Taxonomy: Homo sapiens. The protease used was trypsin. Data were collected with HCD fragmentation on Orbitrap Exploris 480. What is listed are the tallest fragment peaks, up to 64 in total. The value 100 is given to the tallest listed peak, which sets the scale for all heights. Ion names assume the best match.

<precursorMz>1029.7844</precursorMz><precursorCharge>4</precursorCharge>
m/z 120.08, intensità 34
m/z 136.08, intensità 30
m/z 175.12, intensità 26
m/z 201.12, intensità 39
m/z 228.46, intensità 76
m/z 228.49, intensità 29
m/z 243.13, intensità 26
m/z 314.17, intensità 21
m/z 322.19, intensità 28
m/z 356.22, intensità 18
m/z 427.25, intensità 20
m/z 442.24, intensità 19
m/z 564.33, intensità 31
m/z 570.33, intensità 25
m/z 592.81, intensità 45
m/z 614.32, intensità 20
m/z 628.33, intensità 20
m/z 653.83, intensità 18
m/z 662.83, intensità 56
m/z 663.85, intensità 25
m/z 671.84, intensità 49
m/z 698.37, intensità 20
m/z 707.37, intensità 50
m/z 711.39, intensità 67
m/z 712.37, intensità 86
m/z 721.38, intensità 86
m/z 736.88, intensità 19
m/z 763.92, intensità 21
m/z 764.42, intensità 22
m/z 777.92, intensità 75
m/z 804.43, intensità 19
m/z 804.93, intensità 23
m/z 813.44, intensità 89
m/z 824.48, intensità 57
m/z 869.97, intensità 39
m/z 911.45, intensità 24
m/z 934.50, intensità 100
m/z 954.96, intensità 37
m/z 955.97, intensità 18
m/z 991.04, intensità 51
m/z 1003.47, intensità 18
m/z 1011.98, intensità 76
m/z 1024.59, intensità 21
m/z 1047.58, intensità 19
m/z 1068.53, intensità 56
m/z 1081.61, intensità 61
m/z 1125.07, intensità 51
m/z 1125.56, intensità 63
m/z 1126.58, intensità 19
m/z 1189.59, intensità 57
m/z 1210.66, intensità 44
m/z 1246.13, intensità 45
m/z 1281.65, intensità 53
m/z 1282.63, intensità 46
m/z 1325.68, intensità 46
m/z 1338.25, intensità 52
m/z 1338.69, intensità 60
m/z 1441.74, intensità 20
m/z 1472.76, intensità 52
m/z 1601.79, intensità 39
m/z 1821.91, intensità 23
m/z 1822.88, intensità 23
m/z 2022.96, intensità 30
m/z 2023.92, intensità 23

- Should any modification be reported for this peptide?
  Modifications to report: none.

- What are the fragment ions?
  b18 2+ at 934.50, b16 2+ at 813.44, b14-H2O 2+ at 712.37, b14 2+ at 721.38, y17 2+ at 1011.98, b15 2+ at 777.92, y5 at 711.39, y9 at 1081.61, y6 at 824.48, y20 2+ at 1189.59, y18 2+ at 1068.53, b13-H2O 2+ at 662.83, y22 2+ at 1281.65, y12 at 1472.76, y19 2+ at 1125.07, b19 2+ at 991.04, b13 2+ at 671.84, y11 at 1325.68, y21 2+ at 1246.13, b11 2+ at 592.81, y10 at 1210.66, b17 2+ at 869.97, a2 at 201.12, y13 at 1601.79, y16 2+ at 954.96, imm F at 120.08, y4 at 564.33, imm Y at 136.08, y17 at 2022.96, y2 at 322.19, y1 at 175.12, internal LE at 243.13, b5 at 570.33, y15 2+ at 911.45, b16-NH3 2+ at 804.93, y8 at 1024.59, internal ALE at 314.17, b12 2+ at 628.33, b14 at 1441.74, internal IALE at 427.25, b20 2+ at 1047.58, y12 2+ at 736.88, b4 at 442.24, b16-H2O 2+ at 804.43, y17-NH3 2+ at 1003.47, internal LEL at 356.22

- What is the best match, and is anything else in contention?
  1. EVGRKPPTFGDASVIALELLNSGYEFDEGSIIFNKFR - 99%

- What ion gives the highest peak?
  The ion observed at m/z 934.50 is b18 2+. It represents the first 18 residues (EVGRKPPTFGDASVIALE), charge 2+.